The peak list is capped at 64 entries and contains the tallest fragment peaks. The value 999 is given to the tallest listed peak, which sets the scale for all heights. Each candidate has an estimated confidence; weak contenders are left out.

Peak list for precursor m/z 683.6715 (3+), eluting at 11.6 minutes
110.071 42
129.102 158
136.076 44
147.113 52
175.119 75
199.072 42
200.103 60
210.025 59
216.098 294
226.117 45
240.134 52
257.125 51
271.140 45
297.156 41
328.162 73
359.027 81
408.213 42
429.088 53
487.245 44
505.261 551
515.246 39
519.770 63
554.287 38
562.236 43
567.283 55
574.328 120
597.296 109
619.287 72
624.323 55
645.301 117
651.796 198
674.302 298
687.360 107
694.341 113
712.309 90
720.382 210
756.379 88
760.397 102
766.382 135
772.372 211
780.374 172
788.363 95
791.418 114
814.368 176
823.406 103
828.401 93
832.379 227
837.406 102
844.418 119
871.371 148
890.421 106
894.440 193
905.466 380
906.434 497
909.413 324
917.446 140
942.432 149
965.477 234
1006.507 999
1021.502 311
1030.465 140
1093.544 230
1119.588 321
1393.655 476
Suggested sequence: SQIGAQANC[+57.0215]ITNASKPSSSK
Certainty: 99%
Modified residues: carbamidomethylation on C9
Theoretical neutral mass: 2047.9957 Da
Error: -1.5 ppm
Explained intensity: 41%
Cleavages seen: 10 of 19
Protein: Peptidase M16 N-terminal domain-containing protein (PPAR00522_LOCUS18541, A0A7S0VD42)
Measured neutral mass: 2047.993 Da
Stretches of unproven order: S1-Q2, I3-A7, N8-C9, S14-K15
Fragment matches: 147.113 y1; 408.213 y4; 505.261 y5; 720.382 y7; 791.418 y8; 905.466 y9; 1006.507 y10; 1119.588 y11; 1393.655 y13; 917.446 y18(2+); 216.098 b2; 129.102 y1-H2O; 487.245 y5-H2O; 788.363 y15-NH3(2+); 823.406 y16-H2O(2+); 199.072 b2-NH3; 567.283 b6-H2O

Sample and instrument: The sample originates from Polytomella sp. SAG 198.80. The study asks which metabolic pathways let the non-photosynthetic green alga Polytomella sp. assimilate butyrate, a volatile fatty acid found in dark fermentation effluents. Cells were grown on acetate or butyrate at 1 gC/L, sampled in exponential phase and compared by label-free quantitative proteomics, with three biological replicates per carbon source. Recorded for this sample: strain: SAG 198.80; material: cells; medium: HAP medium with acetate (1 gC/L); time: exponential growth phase. The proteins had been digested by trypsin. Run on Q Exactive HF.